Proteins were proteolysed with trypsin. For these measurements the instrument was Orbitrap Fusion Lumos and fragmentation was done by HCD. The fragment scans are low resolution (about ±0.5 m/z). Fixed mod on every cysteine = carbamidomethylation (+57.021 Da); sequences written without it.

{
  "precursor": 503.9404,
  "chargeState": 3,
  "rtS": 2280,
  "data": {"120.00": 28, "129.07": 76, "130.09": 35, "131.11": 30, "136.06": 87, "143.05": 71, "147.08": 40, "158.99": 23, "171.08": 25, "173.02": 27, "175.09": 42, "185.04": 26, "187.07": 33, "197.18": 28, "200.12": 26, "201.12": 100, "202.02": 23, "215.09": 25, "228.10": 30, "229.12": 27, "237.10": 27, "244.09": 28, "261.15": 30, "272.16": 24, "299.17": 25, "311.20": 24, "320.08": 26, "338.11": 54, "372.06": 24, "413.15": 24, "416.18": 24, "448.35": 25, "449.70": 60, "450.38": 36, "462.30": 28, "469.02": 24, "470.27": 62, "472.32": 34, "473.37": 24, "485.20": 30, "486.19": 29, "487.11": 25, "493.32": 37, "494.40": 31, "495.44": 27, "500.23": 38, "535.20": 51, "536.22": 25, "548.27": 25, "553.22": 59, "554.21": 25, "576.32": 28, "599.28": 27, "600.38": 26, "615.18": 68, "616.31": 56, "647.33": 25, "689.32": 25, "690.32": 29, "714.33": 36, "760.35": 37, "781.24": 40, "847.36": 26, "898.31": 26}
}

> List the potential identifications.
THLSNIDIQQVNK
Confidence: very high
Runners-up: n/a

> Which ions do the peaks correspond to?
120.00 [b2²⁺] | 129.07 [y1-H2O] | 147.08 [y1] | 244.09 [y2-NH3] | 261.15 [y2] | 470.27 [y4-H2O or y12³⁺] | 535.20 [b5-H2O] | 553.22 [b5] | 554.21 [b5 iso1] | 599.28 [y5-NH3] | 616.31 [y5]

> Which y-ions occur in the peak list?
y1, y2 and y5.

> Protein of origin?
Metalloendopeptidase (A0A913X823), residues 213 to 225.